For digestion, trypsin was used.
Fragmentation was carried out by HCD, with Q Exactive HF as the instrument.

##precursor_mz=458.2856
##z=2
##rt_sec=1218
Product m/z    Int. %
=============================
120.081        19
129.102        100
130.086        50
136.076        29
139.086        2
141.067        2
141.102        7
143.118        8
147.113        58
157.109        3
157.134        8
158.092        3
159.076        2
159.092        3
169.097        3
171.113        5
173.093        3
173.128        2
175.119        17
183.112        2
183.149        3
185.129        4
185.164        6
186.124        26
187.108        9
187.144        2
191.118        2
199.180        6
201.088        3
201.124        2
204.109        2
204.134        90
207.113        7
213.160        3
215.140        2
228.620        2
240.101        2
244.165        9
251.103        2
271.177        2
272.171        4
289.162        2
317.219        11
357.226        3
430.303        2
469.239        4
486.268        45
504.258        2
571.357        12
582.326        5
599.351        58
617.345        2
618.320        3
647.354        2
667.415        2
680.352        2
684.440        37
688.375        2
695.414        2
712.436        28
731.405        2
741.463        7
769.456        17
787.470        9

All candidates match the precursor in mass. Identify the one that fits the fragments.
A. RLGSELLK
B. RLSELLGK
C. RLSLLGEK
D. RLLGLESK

(B)
How many b and y ions match? 2 for A, 9 for B, 3 for C and 2 for D.

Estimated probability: 98%
Assigned peaks: 129.102 y1-H2O | 204.134 y2 | 147.113 y1 | 599.351 b5 | 130.086 y1-NH3 | 486.268 b4 | 684.440 a6 | 712.436 b6 | 186.124 y2-H2O | 769.456 b7 | 571.357 a5 | 317.219 y3 | 187.108 y2-NH3 | 143.118 internal LG-CO | 741.463 a7 | 171.113 internal LG | 582.326 b5-NH3 | 469.239 b4-NH3 | 357.226 b3 | 430.303 y4 | 695.414 b6-NH3 | 201.124 internal LS | 183.112 internal LS-H2O | 173.128 internal LS-CO